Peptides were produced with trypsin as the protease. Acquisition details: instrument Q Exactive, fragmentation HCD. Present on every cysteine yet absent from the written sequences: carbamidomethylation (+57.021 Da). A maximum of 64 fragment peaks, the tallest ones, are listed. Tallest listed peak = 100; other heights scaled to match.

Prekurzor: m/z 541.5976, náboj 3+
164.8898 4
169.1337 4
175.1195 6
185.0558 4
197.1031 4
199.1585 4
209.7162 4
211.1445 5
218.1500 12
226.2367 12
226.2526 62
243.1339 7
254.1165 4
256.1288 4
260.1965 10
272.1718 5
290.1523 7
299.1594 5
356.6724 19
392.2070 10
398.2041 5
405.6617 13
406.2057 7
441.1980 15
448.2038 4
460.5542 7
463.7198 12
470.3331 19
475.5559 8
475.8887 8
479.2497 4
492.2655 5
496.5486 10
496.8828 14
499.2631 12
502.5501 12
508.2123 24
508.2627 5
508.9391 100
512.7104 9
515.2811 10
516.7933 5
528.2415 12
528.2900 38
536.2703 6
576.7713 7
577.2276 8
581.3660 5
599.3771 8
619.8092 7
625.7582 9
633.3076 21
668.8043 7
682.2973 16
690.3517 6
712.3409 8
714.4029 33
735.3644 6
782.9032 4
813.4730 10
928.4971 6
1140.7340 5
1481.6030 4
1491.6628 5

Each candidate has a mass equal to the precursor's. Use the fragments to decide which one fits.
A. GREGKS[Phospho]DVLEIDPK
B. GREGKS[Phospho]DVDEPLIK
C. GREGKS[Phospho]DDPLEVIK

Option B.

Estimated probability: 0.99
Interpreted peaks:
260.1965: y2
470.3331: y4
599.3771: y5
714.4029: y6
813.4730: y7
928.4971: y8
528.2900: b5
405.6617: b7(2+)
512.7104: b9(2+)
577.2276: b10(2+)
625.7582: b11(2+)
682.2973: b12(2+)
581.3660: y5-H2O
499.2631: y9-H3PO4(2+)
197.1031: b2-NH3
299.1594: b6-H3PO4(2+)
712.3409: b7-H3PO4
356.6724: b7-H3PO4(2+)
406.2057: b8-H3PO4(2+)
463.7198: b9-H3PO4(2+)
528.2415: b10-H3PO4(2+)
576.7713: b11-H3PO4(2+)
633.3076: b12-H3PO4(2+)
508.9391: p-H3PO4(3+)
211.1445: int PL
441.1980: int VDEP